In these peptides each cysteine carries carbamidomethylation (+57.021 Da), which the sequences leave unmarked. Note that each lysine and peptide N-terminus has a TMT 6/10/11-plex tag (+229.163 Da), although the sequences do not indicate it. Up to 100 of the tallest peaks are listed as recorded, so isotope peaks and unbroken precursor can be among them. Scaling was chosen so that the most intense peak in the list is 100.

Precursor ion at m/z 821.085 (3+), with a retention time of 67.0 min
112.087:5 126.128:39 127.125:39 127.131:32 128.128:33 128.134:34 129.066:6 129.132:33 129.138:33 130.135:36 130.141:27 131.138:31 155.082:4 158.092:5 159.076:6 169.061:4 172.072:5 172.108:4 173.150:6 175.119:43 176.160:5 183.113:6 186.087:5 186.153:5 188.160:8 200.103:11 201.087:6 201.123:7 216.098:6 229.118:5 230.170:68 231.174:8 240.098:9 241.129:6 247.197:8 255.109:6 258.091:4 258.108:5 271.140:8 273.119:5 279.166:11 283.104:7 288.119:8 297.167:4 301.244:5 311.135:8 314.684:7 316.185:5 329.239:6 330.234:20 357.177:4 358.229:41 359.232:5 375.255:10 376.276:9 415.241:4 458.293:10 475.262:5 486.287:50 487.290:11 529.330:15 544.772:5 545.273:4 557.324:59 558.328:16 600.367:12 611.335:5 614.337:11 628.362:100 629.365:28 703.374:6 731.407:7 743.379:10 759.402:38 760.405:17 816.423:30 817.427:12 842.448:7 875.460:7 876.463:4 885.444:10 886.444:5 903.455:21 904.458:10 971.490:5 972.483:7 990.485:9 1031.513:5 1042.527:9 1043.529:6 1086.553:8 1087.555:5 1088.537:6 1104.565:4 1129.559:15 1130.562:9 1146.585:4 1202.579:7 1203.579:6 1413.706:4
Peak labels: 175.119 y1, 316.185 y5++, 1146.585 y10, 358.229 b1, 486.287 b2, 557.324 b3, 628.362 b4, 759.402 b5, 816.423 b6, 903.455 b7, 1031.513 b8, 1088.537 b9, 1202.579 b10, 158.092 y1-NH3, 415.241 y3-NH3, 614.337 y5-NH3, 743.379 y6-NH3, 842.448 y7-NH3, 971.490 y8-NH3, 1042.527 y9-NH3, 1129.559 y10-NH3, 1413.706 y13-NH3, 611.335 b4-NH3, 885.444 b7-H2O, 330.234 a1, 458.293 a2, 529.330 a3, 600.367 a4, 731.407 a5, 875.460 a7, 159.076 internal SA, 172.072 internal GN, 172.108 internal QA-CO, 183.113 internal LS-H2O, 186.087 internal QG, 200.103 internal QA, 201.087 internal AE, 201.123 internal LS, 216.098 internal SQ, 229.118 internal EV, 240.098 internal EQ-H2O, 255.109 internal GSQ-H2O, 258.108 internal EQ, 271.140 internal QAA, 273.119 internal GSQ, 288.119 internal SAE, 357.177 internal VEQ, 112.087 imm. R-NH3, 230.170 intact tag, 126.128 tag reporter, 127.125 tag reporter, 127.131 tag reporter, 128.128 tag reporter, 128.134 tag reporter, 129.132 tag reporter, 129.138 tag reporter, 130.135 tag reporter, 130.141 tag reporter, 131.138 tag reporter, 231.174 intact tag isotope, 359.232 b1 isotope, 487.290 b2 isotope, 558.328 b3 isotope, 629.365 b4 isotope, 760.405 b5 isotope, 817.427 b6 isotope, 876.463 a7 isotope, 886.444 b7-H2O isotope, 904.458 b7 isotope, 1043.529 y9-NH3 isotope, 1130.562 y10-NH3 isotope, 1203.579 b10 isotope
Candidate: QQAAMGSQGNLSAEVEQATRR, probability 0.99
PTMs: only the fixed ones | Chemical formula: C96[13C]4H170N33[15N]O36S | Bond coverage: 13 of 20 | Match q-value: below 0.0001 | Organism: Mus musculus | Residues the ladder does not order: S12-E16, Q17-R20

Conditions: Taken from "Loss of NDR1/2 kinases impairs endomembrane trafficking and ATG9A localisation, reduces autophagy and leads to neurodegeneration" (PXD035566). Taxon: Mus musculus. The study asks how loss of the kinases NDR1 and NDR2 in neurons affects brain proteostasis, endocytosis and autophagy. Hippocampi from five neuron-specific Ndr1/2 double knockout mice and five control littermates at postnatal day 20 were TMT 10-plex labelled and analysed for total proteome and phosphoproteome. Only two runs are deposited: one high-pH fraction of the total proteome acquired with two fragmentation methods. Sample details: strain: C57BL/6J background; material: hippocampus; time: postnatal day 20; extract: total proteome (phospho-enrichment flow-through), high-pH reversed-phase fraction; tmt mix: 5 control and 5 Ndr1/2 double knockout hippocampi; fraction: high-pH fraction 4. The protease used was trypsin. Mass spectrometer Orbitrap Eclipse, fragmentation HCD.